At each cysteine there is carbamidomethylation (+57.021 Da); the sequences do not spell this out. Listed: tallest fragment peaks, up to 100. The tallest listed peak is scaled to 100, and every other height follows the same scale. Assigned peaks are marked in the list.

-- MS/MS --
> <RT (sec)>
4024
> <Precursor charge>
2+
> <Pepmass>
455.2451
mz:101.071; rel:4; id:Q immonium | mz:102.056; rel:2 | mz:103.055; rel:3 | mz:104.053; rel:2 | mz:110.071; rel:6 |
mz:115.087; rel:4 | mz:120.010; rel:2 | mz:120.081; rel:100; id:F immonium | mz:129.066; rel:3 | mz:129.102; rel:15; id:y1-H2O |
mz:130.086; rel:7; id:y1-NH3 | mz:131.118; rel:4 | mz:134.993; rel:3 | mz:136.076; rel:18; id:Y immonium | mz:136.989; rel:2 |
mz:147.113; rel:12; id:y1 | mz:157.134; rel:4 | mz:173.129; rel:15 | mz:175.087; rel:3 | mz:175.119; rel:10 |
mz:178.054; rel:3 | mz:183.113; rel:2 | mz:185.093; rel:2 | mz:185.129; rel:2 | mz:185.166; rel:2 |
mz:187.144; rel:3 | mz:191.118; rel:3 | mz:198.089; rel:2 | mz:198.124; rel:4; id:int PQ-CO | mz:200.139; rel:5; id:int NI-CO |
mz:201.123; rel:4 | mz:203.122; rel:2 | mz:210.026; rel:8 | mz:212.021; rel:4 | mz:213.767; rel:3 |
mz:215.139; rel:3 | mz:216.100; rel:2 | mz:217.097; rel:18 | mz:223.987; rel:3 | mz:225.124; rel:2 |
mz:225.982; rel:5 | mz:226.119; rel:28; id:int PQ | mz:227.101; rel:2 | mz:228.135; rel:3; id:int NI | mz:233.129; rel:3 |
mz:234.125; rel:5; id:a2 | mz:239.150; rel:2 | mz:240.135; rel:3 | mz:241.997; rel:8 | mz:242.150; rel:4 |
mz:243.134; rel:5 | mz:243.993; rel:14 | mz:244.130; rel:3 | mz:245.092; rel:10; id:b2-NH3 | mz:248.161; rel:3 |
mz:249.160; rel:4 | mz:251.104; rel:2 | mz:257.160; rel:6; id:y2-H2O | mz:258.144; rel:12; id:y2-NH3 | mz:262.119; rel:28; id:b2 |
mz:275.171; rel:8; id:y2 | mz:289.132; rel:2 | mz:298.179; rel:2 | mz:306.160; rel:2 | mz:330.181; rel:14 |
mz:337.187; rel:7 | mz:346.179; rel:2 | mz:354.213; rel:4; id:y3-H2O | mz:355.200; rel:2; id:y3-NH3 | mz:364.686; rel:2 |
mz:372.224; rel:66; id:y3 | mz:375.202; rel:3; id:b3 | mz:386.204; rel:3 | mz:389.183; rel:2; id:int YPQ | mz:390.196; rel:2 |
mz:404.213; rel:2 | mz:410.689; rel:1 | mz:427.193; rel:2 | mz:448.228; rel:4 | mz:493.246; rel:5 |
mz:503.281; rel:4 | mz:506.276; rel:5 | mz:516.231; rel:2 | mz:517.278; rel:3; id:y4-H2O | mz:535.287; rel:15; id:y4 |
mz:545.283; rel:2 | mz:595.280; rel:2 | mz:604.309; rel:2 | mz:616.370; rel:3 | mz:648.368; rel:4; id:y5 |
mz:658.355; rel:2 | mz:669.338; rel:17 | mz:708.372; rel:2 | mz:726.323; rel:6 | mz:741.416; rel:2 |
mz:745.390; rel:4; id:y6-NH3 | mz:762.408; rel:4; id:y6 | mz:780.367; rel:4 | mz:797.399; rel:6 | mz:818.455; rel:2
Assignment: FNIYPQK
Chance of being right: 99%
Modified residues: none | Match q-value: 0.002 | From protein: dihydropyrimidinase (DPMN_006551, A0A9D4MVN4) | Residues: 382-388 | Termini: one end was not made by the enzyme | Residues the ladder does not order: none

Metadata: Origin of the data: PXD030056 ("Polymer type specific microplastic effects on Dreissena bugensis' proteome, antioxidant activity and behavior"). This one is from Dreissena rostriformis bugensis. Digestive gland lysed in urea/thiourea/CHAPS buffer, sonicated, reduced, alkylated and trypsin-digested in solution; nano-LC on PepMap C18 (50 cm) with 170 min gradient; Q Exactive HF-X data-dependent acquisition, top 15. Sample conditions: material: digestive gland. Digestion of the proteins employed trypsin. Instrument of acquisition: Q Exactive HF-X.